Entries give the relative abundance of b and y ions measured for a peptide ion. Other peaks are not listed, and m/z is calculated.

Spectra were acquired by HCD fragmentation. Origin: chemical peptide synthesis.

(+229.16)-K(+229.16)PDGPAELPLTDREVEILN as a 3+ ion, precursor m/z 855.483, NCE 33
133.061 [15] y(1)
246.145 [16] y(2)
294.218 [12] b(1)++
359.229 [1] y(3)
400.258 [100] b(3)++
428.768 [7] b(4)++
477.295 [4] b(5)++
512.813 [11] b(6)++
577.335 [62] b(7)++
587.428 [17] b(1)
633.877 [47] b(8)++
682.403 [3] b(9)++
738.945 [2] b(10)++
799.508 [11] b(3)
846.982 [2] b(12)++
872.484 [5] y(7)
1024.619 [1] b(6)
1088.558 [3] y(9)
1103.610 [5] b(16)++
1153.662 [5] b(7)
1160.152 [3] b(17)++
1201.642 [2] y(10)
1266.746 [4] b(8)
1298.695 [15] y(11)
1411.779 [2] y(12)

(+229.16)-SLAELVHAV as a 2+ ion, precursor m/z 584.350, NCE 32
189.123 [3] y(2)
317.202 [2] b(1)
326.182 [48] y(3)
425.251 [3] y(4)
430.286 [2] b(2)
490.292 [100] b(7)++
501.323 [4] b(3)
525.811 [46] b(8)++
538.335 [1] y(5)
630.366 [26] b(4)
743.450 [51] b(5)
842.518 [84] b(6)

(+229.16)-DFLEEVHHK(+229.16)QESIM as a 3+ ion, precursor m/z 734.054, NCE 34
150.058 [2] y(1)
263.142 [1] y(2)
345.197 [16] b(1)
492.266 [8] b(2)
550.285 [9] b(7)++
551.300 [10] y(7)++
605.350 [14] b(3)
618.814 [4] b(8)++
619.829 [7] y(8)++
669.364 [6] y(9)++
734.392 [100] b(4)
797.443 [2] b(9)++
863.435 [40] b(5)
928.482 [1] y(13)++
962.503 [21] b(6)
964.534 [11] y(6)
1099.562 [6] b(7)
1101.592 [9] y(7)
1238.651 [2] y(8)

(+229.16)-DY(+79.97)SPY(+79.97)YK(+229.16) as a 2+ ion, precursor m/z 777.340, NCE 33
345.197 [60] b(1)
376.276 [73] y(1)
440.214 [4] y(4)++
539.339 [45] y(2)
588.227 [54] b(2)
675.259 [88] b(3)
782.369 [7] y(3)
879.422 [100] y(4)
966.453 [42] y(5)
1015.341 [18] b(5)
1178.405 [16] b(6)
1209.483 [16] y(6)

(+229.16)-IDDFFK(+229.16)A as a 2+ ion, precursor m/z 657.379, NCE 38
343.254 [58] b(1)
447.313 [39] y(2)
458.281 [47] b(2)
573.308 [100] b(3)
594.381 [21] y(3)
612.855 [24] b(6)++
720.377 [23] b(4)
741.450 [59] y(4)
856.477 [27] y(5)
867.445 [21] b(5)
971.504 [30] y(6)

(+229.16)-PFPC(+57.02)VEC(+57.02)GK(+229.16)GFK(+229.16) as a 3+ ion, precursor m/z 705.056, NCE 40
327.223 [9] b(1)
376.276 [57] y(1)
469.315 [5] y(4)++
474.291 [91] b(2)
497.826 [8] y(5)++
523.344 [16] y(2)
571.344 [3] b(3)
577.841 [24] y(6)++
580.366 [52] y(3)
642.363 [12] y(7)++
691.897 [8] y(8)++
731.375 [21] b(4)
767.402 [7] b(9)++
771.912 [14] y(9)++
795.912 [5] b(10)++
820.439 [100] y(10)++
830.443 [12] b(5)
893.973 [7] y(11)++
937.624 [6] y(4)
959.486 [18] b(6)
994.645 [15] y(5)
1119.516 [5] b(7)
1154.676 [20] y(6)
1176.538 [4] b(8)
1283.718 [19] y(7)
1382.787 [7] y(8)
1542.817 [5] y(9)
1639.870 [10] y(10)
1786.938 [3] y(11)

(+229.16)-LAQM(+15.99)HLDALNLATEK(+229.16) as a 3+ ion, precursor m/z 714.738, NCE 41
343.254 [16] b(1)
376.276 [58] y(1)
413.726 [42] b(5)++
414.291 [23] b(2)
470.268 [12] b(6)++
505.318 [31] y(2)
527.781 [100] b(7)++
542.350 [80] b(3)
563.300 [30] b(8)++
606.366 [55] y(3)
619.842 [4] b(9)++
676.863 [7] b(10)++
677.403 [58] y(4)
689.385 [51] b(4)
790.487 [19] y(5)
826.444 [8] b(5)
904.530 [19] y(6)
1017.614 [5] y(7)
1054.555 [3] b(7)
1088.651 [4] y(8)
1203.678 [4] y(9)

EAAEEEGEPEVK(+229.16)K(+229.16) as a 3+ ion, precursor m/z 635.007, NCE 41
201.087 [42] b(2)
272.124 [8] b(3)
367.270 [5] y(2)++
376.276 [21] y(1)
401.167 [2] b(4)
416.805 [16] y(3)++
481.326 [5] y(4)++
529.852 [100] y(5)++
594.374 [5] y(6)++
622.884 [30] y(7)++
687.406 [15] y(8)++
733.534 [6] y(2)
751.927 [9] y(9)++
816.448 [2] y(10)++
832.602 [3] y(3)
851.967 [2] y(11)++
961.645 [2] y(4)
1058.697 [10] y(5)

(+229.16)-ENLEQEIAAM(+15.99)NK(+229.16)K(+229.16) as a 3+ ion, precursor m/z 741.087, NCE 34
359.213 [69] b(1)
367.270 [23] y(2)++
376.276 [57] y(1)
424.292 [34] y(3)++
473.256 [46] b(2)
497.810 [17] y(4)++
533.328 [28] y(5)++
568.847 [24] y(6)++
586.340 [50] b(3)
625.389 [27] y(7)++
689.910 [6] y(8)++
715.382 [100] b(4)
753.939 [22] y(9)++
818.461 [15] y(10)++
843.441 [34] b(5)
847.577 [21] y(3)
875.003 [10] y(11)++
923.493 [15] b(12)++
932.024 [12] y(12)++
972.484 [87] b(6)
994.612 [9] y(4)
1065.649 [11] y(5)
1085.568 [27] b(7)
1136.686 [12] y(6)
1156.605 [18] b(8)
1227.642 [9] b(9)

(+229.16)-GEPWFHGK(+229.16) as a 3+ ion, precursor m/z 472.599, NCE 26
285.682 [90] y(3)++
359.216 [30] y(4)++
376.276 [12] y(1)
416.234 [29] b(2)
433.297 [100] y(2)
452.256 [2] y(5)++
492.250 [32] b(6)++
500.782 [30] y(6)++
513.287 [10] b(3)
520.761 [9] b(7)++
570.356 [51] y(3)
699.366 [51] b(4)
717.424 [12] y(4)
846.435 [64] b(5)

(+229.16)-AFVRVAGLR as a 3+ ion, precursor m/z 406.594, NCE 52
175.119 [63] y(1)
288.203 [3] y(2)
301.207 [100] b(1)
345.224 [8] y(3)
352.226 [15] b(4)++
416.262 [20] y(4)
448.276 [59] b(2)
515.330 [13] y(5)
547.344 [12] b(3)